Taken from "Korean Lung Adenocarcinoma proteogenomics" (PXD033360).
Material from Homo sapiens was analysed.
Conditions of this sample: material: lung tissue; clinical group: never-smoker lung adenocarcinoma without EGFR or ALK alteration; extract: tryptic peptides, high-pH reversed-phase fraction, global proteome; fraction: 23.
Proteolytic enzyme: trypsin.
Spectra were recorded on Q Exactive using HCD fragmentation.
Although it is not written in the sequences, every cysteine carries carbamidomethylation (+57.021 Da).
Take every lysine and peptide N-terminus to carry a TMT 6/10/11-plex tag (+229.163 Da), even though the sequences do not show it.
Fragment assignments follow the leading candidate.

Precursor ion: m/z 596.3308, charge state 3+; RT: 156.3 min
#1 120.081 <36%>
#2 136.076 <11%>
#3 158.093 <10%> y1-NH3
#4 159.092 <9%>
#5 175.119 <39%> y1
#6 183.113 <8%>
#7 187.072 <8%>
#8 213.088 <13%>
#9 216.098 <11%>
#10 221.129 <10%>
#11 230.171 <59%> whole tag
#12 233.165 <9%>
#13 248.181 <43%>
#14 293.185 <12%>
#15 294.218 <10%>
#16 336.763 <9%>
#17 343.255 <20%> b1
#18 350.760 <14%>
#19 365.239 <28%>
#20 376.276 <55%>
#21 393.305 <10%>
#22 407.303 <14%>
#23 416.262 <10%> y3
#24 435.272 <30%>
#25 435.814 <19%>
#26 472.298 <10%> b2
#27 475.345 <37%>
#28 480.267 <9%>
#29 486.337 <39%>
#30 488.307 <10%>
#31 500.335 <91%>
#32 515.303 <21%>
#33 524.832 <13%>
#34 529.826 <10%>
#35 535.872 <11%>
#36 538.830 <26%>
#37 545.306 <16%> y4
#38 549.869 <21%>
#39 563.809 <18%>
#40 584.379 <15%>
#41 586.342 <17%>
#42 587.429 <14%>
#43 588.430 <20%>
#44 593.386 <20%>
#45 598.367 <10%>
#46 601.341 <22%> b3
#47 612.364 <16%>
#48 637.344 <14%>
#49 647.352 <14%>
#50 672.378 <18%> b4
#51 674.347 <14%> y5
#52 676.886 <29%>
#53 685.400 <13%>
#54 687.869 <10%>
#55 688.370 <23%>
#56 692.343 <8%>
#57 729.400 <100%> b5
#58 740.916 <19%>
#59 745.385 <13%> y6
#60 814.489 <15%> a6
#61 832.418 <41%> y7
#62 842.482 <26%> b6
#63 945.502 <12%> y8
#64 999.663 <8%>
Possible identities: {"LQ(+0.98)EAGILSAEELQR": "99%"}
PTMs: deamidation on Q2 | Chemical formula: C74[13C]4H132N19[15N]O27 | Theoretical neutral mass: 1785.9675 Da | Cleavages seen: 12 of 13 | From protein: Plectin (PLEC, Q15149) | Organism: Homo sapiens | Neutral mass: 1785.971 Da